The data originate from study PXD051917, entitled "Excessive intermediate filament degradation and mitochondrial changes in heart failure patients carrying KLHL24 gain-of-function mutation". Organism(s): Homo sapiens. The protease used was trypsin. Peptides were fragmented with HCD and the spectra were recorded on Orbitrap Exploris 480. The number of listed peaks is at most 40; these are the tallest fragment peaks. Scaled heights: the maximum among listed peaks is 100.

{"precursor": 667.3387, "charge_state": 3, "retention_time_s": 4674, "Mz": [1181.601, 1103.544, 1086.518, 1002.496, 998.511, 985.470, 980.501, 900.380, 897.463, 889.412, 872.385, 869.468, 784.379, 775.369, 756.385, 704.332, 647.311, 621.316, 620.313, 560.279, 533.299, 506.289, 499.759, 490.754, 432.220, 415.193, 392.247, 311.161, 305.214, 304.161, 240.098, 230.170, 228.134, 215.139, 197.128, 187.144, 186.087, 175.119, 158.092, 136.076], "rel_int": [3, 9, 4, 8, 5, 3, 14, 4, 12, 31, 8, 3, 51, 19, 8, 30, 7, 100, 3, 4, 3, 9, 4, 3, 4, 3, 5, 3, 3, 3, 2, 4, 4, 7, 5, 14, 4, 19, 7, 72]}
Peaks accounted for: 175.119 -> y1; 304.161 -> y2; 432.220 -> y3; 560.279 -> y4; 647.311 -> y5; 704.332 -> y6; 775.369 -> y7; 889.412 -> y8; 1002.496 -> y9; 1103.544 -> y10; 392.247 -> b1; 506.289 -> b2; 621.316 -> b3; 784.379 -> b4; 897.463 -> b5; 998.511 -> b6; 158.092 -> y1-NH3; 415.193 -> y3-NH3; 872.385 -> y8-NH3; 985.470 -> y9-NH3; 1086.518 -> y10-NH3; 980.501 -> b6-H2O; 756.385 -> a4; 869.468 -> a5; 186.087 -> int(NA); 187.144 -> int(LT-CO); 197.128 -> int(LT-H2O); 215.139 -> int(LT); 228.134 -> int(LN); 136.076 -> immonium Y; 305.214 -> cleaved tag
Leading candidate: [+304.2071]-SNDYLTLNAGSQQER (confidence 0.99)
PTMs: a TMTpro tag on the N-terminus
Formula: C77[13C]7H135N23[15N]2O31
Monoisotopic mass: 1998.9931 Da
Share of listed intensity explained: 94%
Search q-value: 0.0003
Source protein: Muscular LMNA-interacting protein (MLIP, Q5VWP3)
Location: 87-101
Organism: Homo sapiens
Neutral mass: 1998.994 Da
Stretches of unproven order: none